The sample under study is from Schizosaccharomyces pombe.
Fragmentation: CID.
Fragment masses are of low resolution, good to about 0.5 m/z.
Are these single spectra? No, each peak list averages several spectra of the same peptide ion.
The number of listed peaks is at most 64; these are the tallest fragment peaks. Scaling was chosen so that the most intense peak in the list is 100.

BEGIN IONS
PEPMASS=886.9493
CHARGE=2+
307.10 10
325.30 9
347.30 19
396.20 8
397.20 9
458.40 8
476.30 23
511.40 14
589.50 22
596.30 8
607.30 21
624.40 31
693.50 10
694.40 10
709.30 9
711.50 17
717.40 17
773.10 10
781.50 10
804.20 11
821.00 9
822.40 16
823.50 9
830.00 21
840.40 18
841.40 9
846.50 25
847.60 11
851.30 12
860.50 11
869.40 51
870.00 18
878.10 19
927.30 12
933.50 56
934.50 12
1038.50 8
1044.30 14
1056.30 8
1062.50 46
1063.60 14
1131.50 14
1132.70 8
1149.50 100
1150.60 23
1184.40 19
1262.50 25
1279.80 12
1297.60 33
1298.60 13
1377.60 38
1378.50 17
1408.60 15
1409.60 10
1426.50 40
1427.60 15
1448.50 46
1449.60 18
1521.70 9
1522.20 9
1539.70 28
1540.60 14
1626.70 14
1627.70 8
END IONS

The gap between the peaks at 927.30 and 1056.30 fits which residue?
The interval measures 129.00 and matches glutamate (E), residue mass 129.04.

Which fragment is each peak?
347.30 [y3]; 476.30 [y4]; 589.50 [y5]; 717.40 [y6]; 846.50 [y7]; 933.50 [y8]; 1062.50 [y9]; 1149.50 [y10]; 1262.50 [y11]; 1377.60 [y12]; 1448.50 [y13]; 781.50 [y14^2]; 830.00 [y15^2]; 325.30 [b3]; 396.20 [b4]; 511.40 [b5]; 624.40 [b6]; 711.50 [b7]; 840.40 [b8]; 927.30 [b9]; 1056.30 [b10]; 1184.40 [b11]; 1297.60 [b12]; 1426.50 [b13]; 1539.70 [b14]; 1626.70 [b15]; 1131.50 [y10-18]; 307.10 [b3-18]; 607.30 [b6-17]; 693.50 [b7-18]; 694.40 [b7-17]; 822.40 [b8-18]; 1038.50 [b10-18]; 1408.60 [b13-18]; 1521.70 [b14-18]; 596.30 [a6]; 878.10 [precursor-18^2]; 823.50 [b8-18 isotope]; 841.40 [b8 isotope]; 847.60 [y7 isotope]; 934.50 [y8 isotope]; 1063.60 [y9 isotope]; 1132.70 [y10-18 isotope]; 1150.60 [y10 isotope]; 1298.60 [b12 isotope]; 1378.50 [y12 isotope]; 1427.60 [b13 isotope]; 1449.60 [y13 isotope]; 1540.60 [b14 isotope]; 1627.70 [b15 isotope]

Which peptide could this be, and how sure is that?
- NPIADLSESEQLELSK, 99%

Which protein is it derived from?
Mitochondrial import inner membrane translocase subunit tim8 (tim8, Q09783), residues 7 to 22.

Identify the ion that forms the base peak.
The peak at m/z 1149.50 is assigned to y10, which represents the last 10 residues (SESEQLELSK), charge 1+.